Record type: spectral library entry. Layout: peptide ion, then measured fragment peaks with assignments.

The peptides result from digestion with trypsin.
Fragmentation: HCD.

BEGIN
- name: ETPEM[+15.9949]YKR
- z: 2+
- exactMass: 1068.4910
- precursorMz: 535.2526
|Ion m/z|Abund|Ion|
|:-:|:-:|:-:|
|84.081|6.5|imm. K-NH3|
|89.071|5.9||
|126.092|3.6||
|129.102|20.5||
|130.086|4.3||
|140.070|6.0||
|147.112|10.2||
|149.044|5.7||
|166.049|4.7||
|167.055|12.9||
|175.119|10.5|y1|
|178.255|5.1||
|183.076|17.2||
|185.092|14.1||
|200.103|19.1||
|203.103|10.2|a2|
|213.087|8.5|b2-H2O|
|223.064|5.9||
|226.117|8.2||
|227.103|5.7||
|231.097|6.2|b2|
|239.095|8.8||
|240.134|5.5||
|244.128|4.6||
|262.149|4.5||
|274.103|7.2||
|279.082|9.5||
|281.052|10.7||
|298.139|4.0||
|299.061|100.0||
|306.987|4.7||
|331.233|3.6||
|332.239|3.8||
|346.009|3.7||
|359.027|8.7||
|388.208|27.6|y6-CH4SO^2|
|415.036|38.0||
|420.207|99.6|y6^2|
|426.203|3.8||
|435.221|36.2||
|470.730|6.6|y7^2|
|485.242|10.9||
|494.248|12.4||
|503.106|11.2||
|516.288|4.6||
|517.248|14.2||
|518.267|3.7||
|526.247|30.7|precursor-H2O^2|
|549.313|6.6|y4-CH4SO|
|552.246|4.4||
|572.302|14.9||
|594.284|3.7||
|613.309|6.5|y4|
|681.286|5.5||
|683.340|4.2||
|701.340|4.3||
|723.327|3.7||
|742.349|4.5|y5|
|772.379|7.7||
|773.370|4.2||
|775.405|23.6|y6-CH4SO|
|828.360|22.8||
|839.403|35.1|y6|
|869.431|44.5||
END
Estimated confidence: high